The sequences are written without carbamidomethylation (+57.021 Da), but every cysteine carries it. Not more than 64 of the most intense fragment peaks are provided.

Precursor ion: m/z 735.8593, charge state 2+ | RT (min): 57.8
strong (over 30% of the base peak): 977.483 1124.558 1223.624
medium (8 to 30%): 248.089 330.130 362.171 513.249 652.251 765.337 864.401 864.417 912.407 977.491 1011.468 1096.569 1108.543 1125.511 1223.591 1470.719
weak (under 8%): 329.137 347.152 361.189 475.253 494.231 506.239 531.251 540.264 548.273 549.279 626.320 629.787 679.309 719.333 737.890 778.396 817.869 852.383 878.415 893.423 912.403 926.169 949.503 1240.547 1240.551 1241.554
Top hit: VIPHQCELFVND - high
Elemental formula: C65H99N17O20S | Precursor mass error: +4.6 ppm | Intensity explained: 55% | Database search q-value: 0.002 | From protein: Uncharacterized protein (A0A6M4B9Q4) | Observed mass: 1469.704 Da | Cleavage: one end was not made by the enzyme
Peaks accounted for:
248.089 → y2
347.152 → y3
494.231 → y4
629.787 → y10++
864.401 → b7
977.491 → b8
1124.558 → b9
1223.624 → b10
330.130 → y3-NH3
719.333 → y6-NH3
1240.547 → y10-H2O
1096.569 → a9
361.189 → internal-FVN
652.251 → internal-PHQCE
765.337 → internal-PHQCEL
1241.554 → y10-H2O iso1

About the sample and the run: Cleaved with trypsin. Which instrument? timsTOF HT.